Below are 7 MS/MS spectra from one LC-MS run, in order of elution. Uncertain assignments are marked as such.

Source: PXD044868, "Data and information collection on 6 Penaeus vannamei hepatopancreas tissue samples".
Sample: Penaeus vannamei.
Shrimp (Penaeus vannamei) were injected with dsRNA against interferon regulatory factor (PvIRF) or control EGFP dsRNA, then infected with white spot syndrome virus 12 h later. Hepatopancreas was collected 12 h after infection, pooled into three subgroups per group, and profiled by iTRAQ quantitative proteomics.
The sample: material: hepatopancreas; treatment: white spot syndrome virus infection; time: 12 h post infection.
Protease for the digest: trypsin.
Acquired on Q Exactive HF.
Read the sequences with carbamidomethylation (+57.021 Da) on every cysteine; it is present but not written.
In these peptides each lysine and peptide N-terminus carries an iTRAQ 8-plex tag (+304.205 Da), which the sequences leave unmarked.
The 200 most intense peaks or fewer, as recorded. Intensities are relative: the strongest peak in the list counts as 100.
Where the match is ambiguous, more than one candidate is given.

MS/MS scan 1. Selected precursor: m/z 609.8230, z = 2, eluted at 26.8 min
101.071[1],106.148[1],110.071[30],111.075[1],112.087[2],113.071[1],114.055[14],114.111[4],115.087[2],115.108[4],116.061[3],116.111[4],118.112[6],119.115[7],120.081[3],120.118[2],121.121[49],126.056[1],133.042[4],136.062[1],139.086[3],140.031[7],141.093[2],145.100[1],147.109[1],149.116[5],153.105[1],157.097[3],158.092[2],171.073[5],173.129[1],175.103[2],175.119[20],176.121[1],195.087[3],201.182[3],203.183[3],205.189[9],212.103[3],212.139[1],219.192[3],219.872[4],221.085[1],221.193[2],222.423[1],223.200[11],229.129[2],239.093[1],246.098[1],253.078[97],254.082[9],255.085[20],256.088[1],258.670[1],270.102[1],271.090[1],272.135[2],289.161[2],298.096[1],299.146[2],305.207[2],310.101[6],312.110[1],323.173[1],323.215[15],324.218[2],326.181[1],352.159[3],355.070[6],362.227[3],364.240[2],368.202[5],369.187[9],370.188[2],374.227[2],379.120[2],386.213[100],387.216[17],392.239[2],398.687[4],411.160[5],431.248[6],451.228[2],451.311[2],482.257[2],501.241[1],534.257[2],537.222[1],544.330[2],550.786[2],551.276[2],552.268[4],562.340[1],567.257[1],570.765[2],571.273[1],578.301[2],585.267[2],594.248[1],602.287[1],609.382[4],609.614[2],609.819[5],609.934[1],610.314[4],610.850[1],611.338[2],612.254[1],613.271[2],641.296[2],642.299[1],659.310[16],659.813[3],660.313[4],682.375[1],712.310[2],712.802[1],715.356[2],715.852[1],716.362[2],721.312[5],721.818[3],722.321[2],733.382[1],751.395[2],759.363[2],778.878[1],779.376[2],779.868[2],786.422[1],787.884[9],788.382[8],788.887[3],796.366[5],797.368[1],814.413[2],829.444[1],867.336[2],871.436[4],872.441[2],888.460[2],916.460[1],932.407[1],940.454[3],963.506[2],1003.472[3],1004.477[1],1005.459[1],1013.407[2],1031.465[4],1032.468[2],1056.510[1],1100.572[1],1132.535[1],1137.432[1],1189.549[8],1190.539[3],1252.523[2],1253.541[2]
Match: unidentified

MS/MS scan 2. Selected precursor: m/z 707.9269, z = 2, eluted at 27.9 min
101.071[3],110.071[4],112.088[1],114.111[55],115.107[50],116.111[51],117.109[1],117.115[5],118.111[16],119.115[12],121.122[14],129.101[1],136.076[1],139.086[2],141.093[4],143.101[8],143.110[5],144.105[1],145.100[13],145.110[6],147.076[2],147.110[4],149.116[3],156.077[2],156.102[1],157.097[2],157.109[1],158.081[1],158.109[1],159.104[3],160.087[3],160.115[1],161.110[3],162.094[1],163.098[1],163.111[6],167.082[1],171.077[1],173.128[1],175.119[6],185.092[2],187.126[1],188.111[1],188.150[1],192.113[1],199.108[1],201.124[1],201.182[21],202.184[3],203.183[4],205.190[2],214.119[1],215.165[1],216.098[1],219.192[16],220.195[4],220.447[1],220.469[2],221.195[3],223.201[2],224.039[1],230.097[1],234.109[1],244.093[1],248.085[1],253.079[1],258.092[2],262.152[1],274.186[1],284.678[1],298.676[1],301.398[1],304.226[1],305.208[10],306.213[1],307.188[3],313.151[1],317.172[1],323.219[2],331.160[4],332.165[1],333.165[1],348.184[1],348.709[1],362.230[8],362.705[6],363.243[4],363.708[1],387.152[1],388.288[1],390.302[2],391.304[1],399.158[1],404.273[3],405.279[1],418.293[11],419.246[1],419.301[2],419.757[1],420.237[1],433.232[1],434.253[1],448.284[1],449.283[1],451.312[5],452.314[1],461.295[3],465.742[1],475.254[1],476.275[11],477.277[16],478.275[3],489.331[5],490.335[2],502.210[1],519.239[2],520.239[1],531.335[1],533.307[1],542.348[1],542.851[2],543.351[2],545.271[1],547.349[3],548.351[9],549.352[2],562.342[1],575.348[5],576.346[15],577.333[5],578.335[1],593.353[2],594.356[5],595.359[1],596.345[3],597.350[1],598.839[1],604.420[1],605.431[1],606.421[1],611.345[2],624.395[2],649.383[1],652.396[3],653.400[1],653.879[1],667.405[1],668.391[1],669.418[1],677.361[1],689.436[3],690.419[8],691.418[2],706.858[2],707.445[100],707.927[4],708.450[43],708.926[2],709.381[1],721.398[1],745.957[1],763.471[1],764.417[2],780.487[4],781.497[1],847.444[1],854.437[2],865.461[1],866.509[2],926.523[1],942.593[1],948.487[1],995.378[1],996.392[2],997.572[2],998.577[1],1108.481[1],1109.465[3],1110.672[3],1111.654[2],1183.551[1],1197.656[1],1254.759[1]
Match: IAYKPSQ
Chance of being right: 80%
Other contenders: another sequence or form (prob. 20%)
Assignments:
101.071: imm Q
114.111: reporter ion
115.107: reporter ion
116.111: reporter ion
117.109: reporter ion
117.115: reporter ion
118.111: reporter ion
119.115: reporter ion
121.122: reporter ion
136.076: imm Y
147.076: y1
216.098: y2-H2O
234.109: y2
313.151: y3-H2O
331.160: y3
332.165: y3 iso1
390.302: a1
391.304: a1 iso1
418.293: b1
419.301: b1 iso1
489.331: b2
490.335: b2 iso1
542.851: b4^2
543.351: b4^2 iso1
624.395: a3
652.396: b3
653.400: b3 iso1
707.927: parent^2
763.471: y4
926.523: y5
997.572: y6
998.577: y6 iso1

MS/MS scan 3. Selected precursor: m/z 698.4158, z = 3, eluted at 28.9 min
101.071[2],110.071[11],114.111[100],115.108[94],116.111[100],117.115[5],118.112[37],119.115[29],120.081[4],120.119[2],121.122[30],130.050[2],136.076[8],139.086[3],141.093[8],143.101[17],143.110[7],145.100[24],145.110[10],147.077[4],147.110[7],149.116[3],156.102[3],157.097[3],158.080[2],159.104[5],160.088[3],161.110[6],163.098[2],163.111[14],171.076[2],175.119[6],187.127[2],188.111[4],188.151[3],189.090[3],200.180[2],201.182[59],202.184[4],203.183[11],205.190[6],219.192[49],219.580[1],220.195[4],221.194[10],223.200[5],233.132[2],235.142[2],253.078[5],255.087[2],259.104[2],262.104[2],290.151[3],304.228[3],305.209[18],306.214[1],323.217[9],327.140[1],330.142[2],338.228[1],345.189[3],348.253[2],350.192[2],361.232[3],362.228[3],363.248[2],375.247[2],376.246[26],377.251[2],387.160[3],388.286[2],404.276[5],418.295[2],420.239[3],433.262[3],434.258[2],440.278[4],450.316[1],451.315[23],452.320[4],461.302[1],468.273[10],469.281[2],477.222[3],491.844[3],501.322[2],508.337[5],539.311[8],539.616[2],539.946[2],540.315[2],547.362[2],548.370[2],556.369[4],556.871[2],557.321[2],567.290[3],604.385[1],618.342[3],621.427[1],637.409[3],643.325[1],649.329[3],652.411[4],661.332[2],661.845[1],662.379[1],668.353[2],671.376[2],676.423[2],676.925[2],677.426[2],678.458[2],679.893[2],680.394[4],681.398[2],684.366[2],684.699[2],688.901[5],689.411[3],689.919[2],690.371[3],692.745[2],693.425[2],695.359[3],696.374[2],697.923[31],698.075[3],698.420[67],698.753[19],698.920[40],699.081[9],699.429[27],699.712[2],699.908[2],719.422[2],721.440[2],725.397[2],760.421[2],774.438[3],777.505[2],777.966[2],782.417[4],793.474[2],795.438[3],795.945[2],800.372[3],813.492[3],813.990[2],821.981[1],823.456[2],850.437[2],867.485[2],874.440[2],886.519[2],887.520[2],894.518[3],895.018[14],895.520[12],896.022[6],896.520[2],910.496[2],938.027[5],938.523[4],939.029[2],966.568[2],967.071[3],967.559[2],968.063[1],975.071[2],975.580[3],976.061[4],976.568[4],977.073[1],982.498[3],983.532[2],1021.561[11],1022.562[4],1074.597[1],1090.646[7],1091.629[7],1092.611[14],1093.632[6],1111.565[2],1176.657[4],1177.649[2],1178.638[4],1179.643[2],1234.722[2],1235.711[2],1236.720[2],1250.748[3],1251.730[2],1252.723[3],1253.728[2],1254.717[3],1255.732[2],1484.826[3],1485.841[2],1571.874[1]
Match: YALTNDEVKK
Chance of being right: 50%
Other contenders: another sequence or form (prob. 50%)
Assignments:
114.111: reporter ion
115.108: reporter ion
116.111: reporter ion
117.115: reporter ion
118.112: reporter ion
119.115: reporter ion
120.119: reporter ion
121.122: reporter ion
136.076: imm Y
305.209: tag ion
306.214: tag ion iso1
440.278: a1
451.315: y1
452.320: y1 iso1
468.273: b1
469.281: b1 iso1
491.844: y3^2
539.311: b2
540.315: b2 iso1
547.362: y4-H2O^2
556.369: y4^2
556.871: y4^2 iso1
662.379: y6-NH3^2
692.745: parent-NH3^3
777.966: y8^2
813.492: y9^2
813.990: y9^2 iso1
867.485: b5
982.498: b6
1111.565: b7

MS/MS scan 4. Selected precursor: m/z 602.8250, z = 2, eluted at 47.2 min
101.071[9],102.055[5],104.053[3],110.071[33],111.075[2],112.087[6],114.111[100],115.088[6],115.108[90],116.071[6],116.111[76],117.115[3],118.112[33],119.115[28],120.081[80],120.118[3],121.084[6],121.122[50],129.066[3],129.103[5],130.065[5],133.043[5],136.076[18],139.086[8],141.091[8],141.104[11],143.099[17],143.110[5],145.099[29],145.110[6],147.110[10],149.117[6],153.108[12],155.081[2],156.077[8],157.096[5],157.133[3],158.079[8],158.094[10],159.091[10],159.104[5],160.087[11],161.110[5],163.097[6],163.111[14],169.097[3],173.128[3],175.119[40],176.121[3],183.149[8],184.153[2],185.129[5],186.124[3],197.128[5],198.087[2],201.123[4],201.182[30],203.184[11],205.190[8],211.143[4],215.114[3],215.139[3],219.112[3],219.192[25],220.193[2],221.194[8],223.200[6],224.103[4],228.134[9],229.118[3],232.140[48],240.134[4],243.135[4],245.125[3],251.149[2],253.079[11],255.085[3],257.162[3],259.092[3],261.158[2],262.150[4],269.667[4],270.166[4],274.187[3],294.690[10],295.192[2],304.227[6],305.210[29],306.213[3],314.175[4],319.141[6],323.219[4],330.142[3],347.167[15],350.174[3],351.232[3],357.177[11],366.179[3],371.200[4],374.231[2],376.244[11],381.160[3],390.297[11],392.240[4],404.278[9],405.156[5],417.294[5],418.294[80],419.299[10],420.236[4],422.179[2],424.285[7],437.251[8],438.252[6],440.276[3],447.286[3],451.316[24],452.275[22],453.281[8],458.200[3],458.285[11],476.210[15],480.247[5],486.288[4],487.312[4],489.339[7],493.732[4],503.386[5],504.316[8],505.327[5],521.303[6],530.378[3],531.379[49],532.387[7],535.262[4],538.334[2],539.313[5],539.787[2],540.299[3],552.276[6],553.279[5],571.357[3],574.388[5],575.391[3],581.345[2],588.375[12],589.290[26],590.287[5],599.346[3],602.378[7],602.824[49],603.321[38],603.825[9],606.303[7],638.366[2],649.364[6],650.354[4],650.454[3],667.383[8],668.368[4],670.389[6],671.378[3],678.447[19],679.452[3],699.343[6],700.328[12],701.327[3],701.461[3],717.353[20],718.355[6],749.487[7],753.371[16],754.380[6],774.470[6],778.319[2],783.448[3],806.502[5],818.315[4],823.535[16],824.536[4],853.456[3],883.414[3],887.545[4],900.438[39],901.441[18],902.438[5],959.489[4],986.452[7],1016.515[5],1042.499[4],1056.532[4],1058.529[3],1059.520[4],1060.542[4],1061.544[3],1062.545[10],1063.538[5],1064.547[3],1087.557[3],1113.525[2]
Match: FFALCSR
Chance of being right: 60%
Other contenders: another sequence or form (prob. 40%)
Assignments:
112.087: imm R-NH3
114.111: reporter ion
115.108: reporter ion
116.111: reporter ion
117.115: reporter ion
118.112: reporter ion
119.115: reporter ion
120.118: reporter ion
121.122: reporter ion
133.043: imm C(cam)
158.094: y1-NH3
175.119: y1
176.121: y1 iso1
245.125: y2-NH3
262.150: y2
405.156: y3-NH3
422.179: y3
424.285: a1
535.262: y4
571.357: a2
581.345: b2-H2O
599.346: b2
602.824: parent^2
603.321: parent^2 iso1
603.825: parent^2 iso2
606.303: y5
670.389: b3
753.371: y6
754.380: y6 iso1

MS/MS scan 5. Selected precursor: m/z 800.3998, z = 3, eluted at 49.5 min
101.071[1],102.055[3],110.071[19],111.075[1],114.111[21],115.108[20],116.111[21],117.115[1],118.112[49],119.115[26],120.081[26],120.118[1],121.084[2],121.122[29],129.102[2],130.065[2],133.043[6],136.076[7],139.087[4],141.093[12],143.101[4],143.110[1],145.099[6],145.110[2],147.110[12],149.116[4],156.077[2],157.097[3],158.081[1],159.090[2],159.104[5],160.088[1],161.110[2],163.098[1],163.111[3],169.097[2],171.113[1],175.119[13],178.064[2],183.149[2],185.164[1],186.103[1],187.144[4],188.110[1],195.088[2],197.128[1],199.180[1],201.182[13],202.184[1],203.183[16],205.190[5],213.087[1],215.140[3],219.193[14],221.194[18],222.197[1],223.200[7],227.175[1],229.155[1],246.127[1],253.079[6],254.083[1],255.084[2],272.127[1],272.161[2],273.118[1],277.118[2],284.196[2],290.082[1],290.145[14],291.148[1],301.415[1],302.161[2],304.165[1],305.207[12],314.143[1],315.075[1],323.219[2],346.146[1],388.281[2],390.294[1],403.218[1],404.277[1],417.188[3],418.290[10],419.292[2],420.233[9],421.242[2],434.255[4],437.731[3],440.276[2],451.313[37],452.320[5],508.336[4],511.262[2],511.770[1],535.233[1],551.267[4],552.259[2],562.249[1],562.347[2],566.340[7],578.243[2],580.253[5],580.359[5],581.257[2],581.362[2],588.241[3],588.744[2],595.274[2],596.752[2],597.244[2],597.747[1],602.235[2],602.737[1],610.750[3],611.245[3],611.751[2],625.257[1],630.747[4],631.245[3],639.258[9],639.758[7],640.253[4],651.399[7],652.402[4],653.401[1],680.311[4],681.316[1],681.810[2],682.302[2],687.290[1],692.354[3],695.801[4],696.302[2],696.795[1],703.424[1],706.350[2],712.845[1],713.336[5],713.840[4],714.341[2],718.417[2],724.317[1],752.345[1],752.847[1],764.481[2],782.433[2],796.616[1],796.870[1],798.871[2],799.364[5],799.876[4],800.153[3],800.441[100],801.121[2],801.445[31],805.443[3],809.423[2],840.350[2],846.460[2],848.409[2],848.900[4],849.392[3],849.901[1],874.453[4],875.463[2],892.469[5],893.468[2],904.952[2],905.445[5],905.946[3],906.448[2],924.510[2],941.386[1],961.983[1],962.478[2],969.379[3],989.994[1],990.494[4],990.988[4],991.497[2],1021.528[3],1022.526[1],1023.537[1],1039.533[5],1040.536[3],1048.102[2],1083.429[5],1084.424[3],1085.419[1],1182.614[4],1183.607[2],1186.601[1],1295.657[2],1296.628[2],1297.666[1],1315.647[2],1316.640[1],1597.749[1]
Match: ESGNLSFFECCLAEK
Chance of being right: 99%
Assignments:
102.055: imm E
114.111: reporter ion
115.108: reporter ion
116.111: reporter ion
117.115: reporter ion
118.112: reporter ion
119.115: reporter ion
120.118: reporter ion
121.122: reporter ion
133.043: imm C(cam)
434.255: b1
451.313: y1
452.320: y1 iso1
562.347: y2-H2O
580.359: y2
581.362: y2 iso1
651.399: y3
652.402: y3 iso1
653.401: y3 iso2
692.354: b4
764.481: y4
805.443: b5
874.453: b6-H2O
875.463: b6-H2O iso1
892.469: b6
893.468: b6 iso1
924.510: y5
1021.528: b7-H2O
1022.526: b7-H2O iso1
1023.537: b7-H2O iso2
1039.533: b7
1040.536: b7 iso1
1186.601: b8
1315.647: b9
1316.640: b9 iso1

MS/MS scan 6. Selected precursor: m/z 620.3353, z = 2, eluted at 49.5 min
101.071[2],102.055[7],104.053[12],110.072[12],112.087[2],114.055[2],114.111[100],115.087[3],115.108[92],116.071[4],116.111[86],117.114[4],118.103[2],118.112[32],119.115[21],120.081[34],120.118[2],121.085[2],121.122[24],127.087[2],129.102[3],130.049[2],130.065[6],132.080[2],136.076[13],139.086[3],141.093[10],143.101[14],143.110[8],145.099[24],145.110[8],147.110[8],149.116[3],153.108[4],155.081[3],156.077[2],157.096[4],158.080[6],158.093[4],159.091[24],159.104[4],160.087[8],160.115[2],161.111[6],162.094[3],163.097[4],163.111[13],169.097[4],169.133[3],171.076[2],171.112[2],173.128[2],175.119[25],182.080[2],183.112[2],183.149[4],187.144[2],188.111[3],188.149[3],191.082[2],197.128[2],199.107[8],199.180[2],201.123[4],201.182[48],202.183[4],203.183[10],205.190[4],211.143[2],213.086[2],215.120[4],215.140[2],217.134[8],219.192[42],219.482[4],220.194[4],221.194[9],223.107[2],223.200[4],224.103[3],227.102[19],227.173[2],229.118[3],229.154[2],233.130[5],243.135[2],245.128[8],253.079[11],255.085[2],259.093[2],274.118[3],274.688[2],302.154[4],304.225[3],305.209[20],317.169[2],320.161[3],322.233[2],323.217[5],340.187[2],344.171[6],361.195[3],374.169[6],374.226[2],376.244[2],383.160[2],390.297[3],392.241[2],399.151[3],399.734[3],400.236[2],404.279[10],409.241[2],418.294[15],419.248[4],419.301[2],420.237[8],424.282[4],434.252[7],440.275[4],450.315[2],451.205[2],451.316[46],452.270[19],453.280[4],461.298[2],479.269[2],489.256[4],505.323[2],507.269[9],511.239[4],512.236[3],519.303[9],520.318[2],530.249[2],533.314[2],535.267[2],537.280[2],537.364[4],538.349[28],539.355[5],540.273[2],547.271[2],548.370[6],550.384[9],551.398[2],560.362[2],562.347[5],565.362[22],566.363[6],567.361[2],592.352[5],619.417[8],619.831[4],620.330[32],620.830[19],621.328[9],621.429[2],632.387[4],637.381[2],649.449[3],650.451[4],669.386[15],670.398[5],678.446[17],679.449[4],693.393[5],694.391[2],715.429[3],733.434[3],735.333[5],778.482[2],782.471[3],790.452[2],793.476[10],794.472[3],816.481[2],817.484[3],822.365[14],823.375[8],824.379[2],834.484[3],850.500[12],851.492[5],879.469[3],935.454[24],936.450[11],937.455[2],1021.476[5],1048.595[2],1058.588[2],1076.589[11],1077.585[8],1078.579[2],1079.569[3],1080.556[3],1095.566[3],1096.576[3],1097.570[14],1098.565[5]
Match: ISGMWWR
Chance of being right: 85%
Other contenders: another sequence or form (prob. 15%)
Assignments:
104.053: imm M
112.087: imm R-NH3
114.111: reporter ion
115.108: reporter ion
116.111: reporter ion
117.114: reporter ion
118.103: reporter ion
118.112: reporter ion
119.115: reporter ion
120.118: reporter ion
121.122: reporter ion
158.093: y1-NH3
159.091: imm W
175.119: y1
305.209: tag ion
344.171: y2-NH3
361.195: y2
390.297: a1
418.294: b1
505.323: b2
530.249: y3-NH3
547.271: y3
562.347: b3
620.330: parent^2
620.830: parent^2 iso1
621.328: parent^2 iso2
693.393: b4
694.391: b4 iso1
735.333: y5
822.365: y6
823.375: y6 iso1
824.379: y6 iso2
879.469: b5
Probably co-isolated: VDLTTPFEVVK/3 at m/z 619.37, with y1 451.316, b2 519.303, y2 550.384, b3 632.387, y3 649.449, b4 733.434, b5 834.484

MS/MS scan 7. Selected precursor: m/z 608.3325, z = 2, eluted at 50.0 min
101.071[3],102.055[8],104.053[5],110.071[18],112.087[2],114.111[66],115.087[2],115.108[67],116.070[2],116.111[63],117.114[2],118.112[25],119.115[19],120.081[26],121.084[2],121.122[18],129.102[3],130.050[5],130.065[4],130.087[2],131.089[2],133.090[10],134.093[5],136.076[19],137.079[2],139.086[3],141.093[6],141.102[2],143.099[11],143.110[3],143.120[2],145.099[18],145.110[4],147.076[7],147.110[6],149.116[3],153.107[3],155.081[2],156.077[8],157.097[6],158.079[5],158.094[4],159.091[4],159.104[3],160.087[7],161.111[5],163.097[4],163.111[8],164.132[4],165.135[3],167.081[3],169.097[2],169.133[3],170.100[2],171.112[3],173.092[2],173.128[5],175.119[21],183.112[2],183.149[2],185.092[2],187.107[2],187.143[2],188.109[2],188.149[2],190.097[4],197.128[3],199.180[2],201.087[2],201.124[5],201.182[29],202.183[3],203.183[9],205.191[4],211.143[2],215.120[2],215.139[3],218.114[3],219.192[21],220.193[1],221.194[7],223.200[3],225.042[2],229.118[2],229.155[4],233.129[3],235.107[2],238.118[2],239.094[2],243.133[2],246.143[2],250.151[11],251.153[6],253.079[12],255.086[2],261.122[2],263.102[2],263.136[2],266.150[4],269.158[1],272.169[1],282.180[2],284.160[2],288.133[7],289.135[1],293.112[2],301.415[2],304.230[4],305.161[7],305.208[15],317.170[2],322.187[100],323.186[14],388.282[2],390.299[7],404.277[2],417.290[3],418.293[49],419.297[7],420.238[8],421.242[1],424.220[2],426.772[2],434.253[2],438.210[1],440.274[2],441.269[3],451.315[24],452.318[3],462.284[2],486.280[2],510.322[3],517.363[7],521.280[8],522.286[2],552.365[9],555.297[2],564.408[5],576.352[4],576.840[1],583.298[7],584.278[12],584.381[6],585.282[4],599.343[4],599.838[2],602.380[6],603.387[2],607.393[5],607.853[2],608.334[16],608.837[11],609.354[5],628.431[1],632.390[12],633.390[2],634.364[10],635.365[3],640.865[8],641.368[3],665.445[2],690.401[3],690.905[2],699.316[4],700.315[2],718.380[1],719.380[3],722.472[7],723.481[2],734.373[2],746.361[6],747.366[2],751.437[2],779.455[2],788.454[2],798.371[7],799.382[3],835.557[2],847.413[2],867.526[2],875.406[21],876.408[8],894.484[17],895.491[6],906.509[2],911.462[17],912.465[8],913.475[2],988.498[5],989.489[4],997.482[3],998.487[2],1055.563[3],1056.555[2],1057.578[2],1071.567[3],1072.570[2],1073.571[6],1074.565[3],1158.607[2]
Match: LVDFDFR
Chance of being right: 60%
Other contenders: another sequence or form (prob. 40%)
Assignments:
112.087: imm R-NH3
114.111: reporter ion
115.108: reporter ion
116.111: reporter ion
117.114: reporter ion
118.112: reporter ion
119.115: reporter ion
121.122: reporter ion
158.094: y1-NH3
175.119: y1
305.161: y2-NH3
322.187: y2
390.299: a1
418.293: b1
419.297: b1 iso1
517.363: b2
584.278: y4
585.282: y4 iso1
599.343: parent-H2O^2
608.334: parent^2
608.837: parent^2 iso1
632.390: b3
633.390: b3 iso1
699.316: y5
700.315: y5 iso1
779.455: b4
798.371: y6
799.382: y6 iso1
894.484: b5
895.491: b5 iso1